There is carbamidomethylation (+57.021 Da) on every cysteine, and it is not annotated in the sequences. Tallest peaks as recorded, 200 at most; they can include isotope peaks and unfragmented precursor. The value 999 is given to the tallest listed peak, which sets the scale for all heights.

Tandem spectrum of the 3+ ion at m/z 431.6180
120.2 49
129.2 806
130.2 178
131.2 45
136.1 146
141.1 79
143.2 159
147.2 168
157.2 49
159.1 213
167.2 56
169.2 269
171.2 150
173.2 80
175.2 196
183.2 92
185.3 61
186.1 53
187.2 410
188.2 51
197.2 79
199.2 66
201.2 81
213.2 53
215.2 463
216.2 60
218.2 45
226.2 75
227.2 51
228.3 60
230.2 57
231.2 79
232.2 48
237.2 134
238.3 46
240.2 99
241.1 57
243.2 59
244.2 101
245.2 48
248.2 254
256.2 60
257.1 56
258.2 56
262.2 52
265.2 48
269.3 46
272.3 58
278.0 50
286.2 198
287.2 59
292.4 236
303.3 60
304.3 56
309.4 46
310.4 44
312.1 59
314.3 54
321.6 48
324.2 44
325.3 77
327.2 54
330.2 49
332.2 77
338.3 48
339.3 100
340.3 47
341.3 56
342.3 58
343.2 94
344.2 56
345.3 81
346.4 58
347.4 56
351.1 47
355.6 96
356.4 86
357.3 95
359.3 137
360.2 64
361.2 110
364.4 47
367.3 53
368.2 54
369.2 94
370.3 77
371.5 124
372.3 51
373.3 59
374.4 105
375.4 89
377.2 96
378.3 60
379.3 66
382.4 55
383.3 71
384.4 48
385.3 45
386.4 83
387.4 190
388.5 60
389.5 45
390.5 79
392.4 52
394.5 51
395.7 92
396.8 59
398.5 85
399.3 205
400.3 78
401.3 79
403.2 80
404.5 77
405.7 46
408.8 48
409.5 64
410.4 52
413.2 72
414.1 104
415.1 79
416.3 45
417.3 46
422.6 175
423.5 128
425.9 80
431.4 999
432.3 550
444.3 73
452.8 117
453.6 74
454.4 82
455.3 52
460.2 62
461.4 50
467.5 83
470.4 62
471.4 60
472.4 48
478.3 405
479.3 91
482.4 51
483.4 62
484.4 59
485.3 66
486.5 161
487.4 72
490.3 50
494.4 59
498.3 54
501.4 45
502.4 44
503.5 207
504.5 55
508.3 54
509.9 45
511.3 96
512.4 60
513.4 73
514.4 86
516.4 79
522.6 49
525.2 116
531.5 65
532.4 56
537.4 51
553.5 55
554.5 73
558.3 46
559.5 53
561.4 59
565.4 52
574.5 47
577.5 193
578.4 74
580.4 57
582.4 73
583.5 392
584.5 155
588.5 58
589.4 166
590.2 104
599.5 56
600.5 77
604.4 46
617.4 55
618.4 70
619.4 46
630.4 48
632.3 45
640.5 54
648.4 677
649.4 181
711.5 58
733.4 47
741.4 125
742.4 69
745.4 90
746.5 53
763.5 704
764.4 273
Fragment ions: b2^2 at 129.2, y1 at 175.2, b3 at 386.4, y3 at 387.4, y3 M+1 at 388.5, b7^2 at 404.5, b4 at 483.4, y4 at 486.5, y4 M+1 at 487.4, b5 at 582.4, y5 at 583.5, y5 M+1 at 584.5
Peptide candidates:
1) KKEPVKPVLVR (confidence 0.99)
Mods: none
Molecular formula: C60H109N17O14
Calculated monoisotopic mass: 1291.8340 Da
Precursor mass error: -1.4 ppm
Share of listed intensity explained: 11%
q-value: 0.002
From protein: Hypoxia up-regulated protein 1 (A0A913X5J7)
Species: Exaiptasia diaphana
Neutral mass: 1291.832 Da

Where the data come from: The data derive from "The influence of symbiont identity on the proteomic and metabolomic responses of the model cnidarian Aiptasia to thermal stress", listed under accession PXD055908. The biological material was derived from Exaiptasia diaphana. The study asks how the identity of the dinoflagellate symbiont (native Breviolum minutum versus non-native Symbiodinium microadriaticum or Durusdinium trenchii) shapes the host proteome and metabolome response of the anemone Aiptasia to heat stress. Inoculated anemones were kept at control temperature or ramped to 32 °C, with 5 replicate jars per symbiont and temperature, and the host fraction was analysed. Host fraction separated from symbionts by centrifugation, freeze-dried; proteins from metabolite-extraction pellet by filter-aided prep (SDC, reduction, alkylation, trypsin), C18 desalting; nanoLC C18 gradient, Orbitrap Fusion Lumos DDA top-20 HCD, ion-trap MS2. Recorded for this sample: material: host tissue fraction (symbionts removed). The peptides come from proteins digested with trypsin. Fragmentation was carried out by HCD, with Orbitrap Fusion Lumos as the instrument. Fragment m/z values are accurate only to about 0.5.